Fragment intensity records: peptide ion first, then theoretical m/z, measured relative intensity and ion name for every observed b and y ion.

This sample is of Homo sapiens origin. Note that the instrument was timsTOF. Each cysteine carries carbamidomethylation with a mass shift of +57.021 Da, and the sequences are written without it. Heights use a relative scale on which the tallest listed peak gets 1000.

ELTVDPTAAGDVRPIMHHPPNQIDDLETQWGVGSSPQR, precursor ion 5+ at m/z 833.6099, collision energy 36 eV
<pre>
{243.134, 578} [b2]
{394.206, 583} [y8²⁺]
{400.230, 509} [y3]
{443.250, 284} [b4]
{487.246, 312} [y9²⁺]
{487.262, 385} [y4]
{551.275, 509} [y10²⁺]
{558.277, 697} [b5]
{574.294, 605} [y5]
{631.316, 789} [y6]
{730.384, 353} [y7]
{787.406, 1000} [y8]
{827.415, 605} [b8]
{898.452, 610} [b9]
{973.485, 720} [y9]
{1101.544, 211} [y10]
</pre>

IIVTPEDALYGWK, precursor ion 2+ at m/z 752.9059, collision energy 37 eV
<pre>
{227.175, 269} [b2]
{326.244, 338} [b3]
{390.214, 289} [y3]
{427.292, 371} [b4]
{553.277, 162} [y4]
{666.361, 228} [y5]
{737.398, 513} [y6]
{839.451, 293} [b8]
{852.425, 321} [y7]
{981.468, 170} [y8]
{1078.520, 1000} [y9]
{1115.598, 69} [b10]
{1179.568, 203} [y10]
{1278.636, 129} [y11]
{1391.721, 91} [y12]
</pre>

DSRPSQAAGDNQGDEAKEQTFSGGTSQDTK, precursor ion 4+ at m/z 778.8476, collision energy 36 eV
<pre>
{359.167, 232} [b3]
{363.187, 542} [y3]
{371.678, 429} [b7²⁺]
{397.188, 576} [y8²⁺]
{440.704, 650} [y9²⁺]
{456.220, 497} [b4]
{491.246, 237} [y4]
{543.252, 542} [b5]
{550.242, 333} [b11²⁺]
{578.278, 486} [y5]
{614.271, 525} [b12²⁺]
{642.782, 1000} [b13²⁺]
{671.311, 390} [b6]
{679.326, 237} [y6]
{700.295, 508} [b14²⁺]
{736.347, 220} [y7]
{742.348, 305} [b7]
{764.817, 616} [b15²⁺]
{792.879, 514} [y15²⁺]
{793.369, 311} [y8]
{813.385, 164} [b8]
{857.400, 424} [y16²⁺]
{870.406, 531} [b9]
{880.401, 622} [y9]
{914.913, 503} [y17²⁺]
{943.424, 587} [y18²⁺]
{985.433, 367} [b10]
{992.933, 294} [b19²⁺]
{1007.453, 712} [y19²⁺]
{1027.469, 215} [y10]
{1043.457, 424} [b20²⁺]
{1064.475, 441} [y20²⁺]
{1099.476, 203} [b11]
{1116.991, 220} [b21²⁺]
{1128.517, 288} [y11]
{1150.499, 746} [y22²⁺]
{1160.507, 486} [b22²⁺]
{1227.535, 141} [b12]
{1528.626, 384} [b15]
</pre>

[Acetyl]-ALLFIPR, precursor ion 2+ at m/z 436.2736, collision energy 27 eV
<pre>
{272.172, 624} [y2]
{340.223, 685} [b3]
{385.256, 711} [y3]
{532.324, 893} [y4]
{645.408, 1000} [y5]
{758.492, 497} [y6]
</pre>

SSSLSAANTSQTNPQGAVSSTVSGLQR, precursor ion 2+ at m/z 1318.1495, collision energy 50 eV
<pre>
{303.178, 392} [y2]
{416.262, 239} [y3]
{473.283, 1000} [y4]
{533.257, 659} [b6]
{560.315, 267} [y5]
{659.383, 312} [y6]
{760.431, 188} [y7]
{819.384, 335} [b9]
{847.463, 386} [y8]
{934.495, 625} [y9]
{1034.475, 534} [b11]
{1135.523, 392} [b12]
{1249.566, 449} [b13]
{1386.734, 188} [y14]
{1601.824, 295} [y16]
</pre>

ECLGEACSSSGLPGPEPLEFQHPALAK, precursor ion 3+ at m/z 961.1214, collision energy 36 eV
<pre>
{290.081, 848} [b2]
{403.165, 992} [b3]
{456.259, 568} [y8²⁺]
{589.229, 1000} [b5]
{815.933, 687} [y15²⁺]
{907.328, 407} [b8]
{1031.534, 644} [y20²⁺]
{1147.068, 441} [y22²⁺]
{1240.100, 475} [y24²⁺]
{1296.642, 398} [y25²⁺]
{1332.607, 602} [b25²⁺]
</pre>

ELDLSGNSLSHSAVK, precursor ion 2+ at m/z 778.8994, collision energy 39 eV
<pre>
{246.181, 614} [y2]
{317.218, 486} [y3]
{358.161, 679} [b3]
{404.250, 471} [y4]
{471.245, 357} [b4]
{541.309, 264} [y5]
{558.277, 1000} [b5]
{628.341, 286} [y6]
{741.425, 564} [y7]
{816.373, 500} [b8]
{828.457, 307} [y8]
{942.500, 514} [y9]
{999.522, 279} [y10]
{1016.490, 564} [b10]
{1086.554, 443} [y11]
{1153.548, 329} [b11]
{1199.638, 729} [y12]
{1240.580, 614} [b12]
{1311.618, 271} [b13]
{1314.665, 271} [y13]
</pre>

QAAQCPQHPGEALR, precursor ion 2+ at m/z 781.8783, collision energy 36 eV
<pre>
{359.240, 513} [y3]
{642.357, 938} [y6]
{779.416, 1000} [y7]
{921.400, 688} [b8]
{1004.527, 600} [y9]
{1164.558, 600} [y10]
{1292.616, 312} [y11]
</pre>

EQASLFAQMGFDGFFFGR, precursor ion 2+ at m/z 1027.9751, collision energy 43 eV
<pre>
{258.108, 898} [b2]
{526.277, 1000} [y4]
{676.330, 818} [b6]
{730.367, 830} [y6]
{747.367, 682} [b7]
{845.394, 864} [y7]
{992.462, 489} [y8]
{1006.466, 784} [b9]
{1049.484, 352} [y9]
{1063.488, 875} [b10]
{1180.524, 670} [y10]
{1308.583, 852} [y11]
{1379.620, 716} [y12]
{1529.673, 500} [b14]
</pre>

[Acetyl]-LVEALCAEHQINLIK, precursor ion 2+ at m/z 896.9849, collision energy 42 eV
<pre>
{255.170, 965} [b2]
{384.213, 922} [b3]
{455.250, 730} [b4]
{487.324, 1000} [y4]
{568.334, 591} [b5]
{865.525, 270} [y7]
{994.568, 600} [y8]
{1065.503, 644} [b9]
{1065.605, 391} [y9]
{1225.636, 235} [y10]
{1306.646, 374} [b11]
{1338.720, 435} [y11]
{1420.689, 339} [b12]
{1533.773, 565} [b13]
{1538.800, 304} [y13]
</pre>

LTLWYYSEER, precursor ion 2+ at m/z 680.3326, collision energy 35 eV
<pre>
{215.139, 112} [b2]
{304.162, 61} [y2]
{328.223, 165} [b3]
{433.204, 55} [y3]
{514.302, 93} [b4]
{520.236, 285} [y4]
{677.366, 161} [b5]
{683.299, 756} [y5]
{840.429, 104} [b6]
{846.363, 1000} [y6]
{1032.442, 320} [y7]
{1056.504, 46} [b8]
{1145.526, 230} [y8]
{1246.574, 101} [y9]
</pre>

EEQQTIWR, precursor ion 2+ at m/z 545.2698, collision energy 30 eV
<pre>
{259.092, 176} [b2]
{361.198, 1000} [y2]
{387.151, 267} [b3]
{474.282, 978} [y3]
{575.330, 209} [y4]
{616.257, 198} [b5]
{703.389, 879} [y5]
{729.341, 374} [b6]
{831.447, 905} [y6]
{960.490, 289} [y7]
</pre>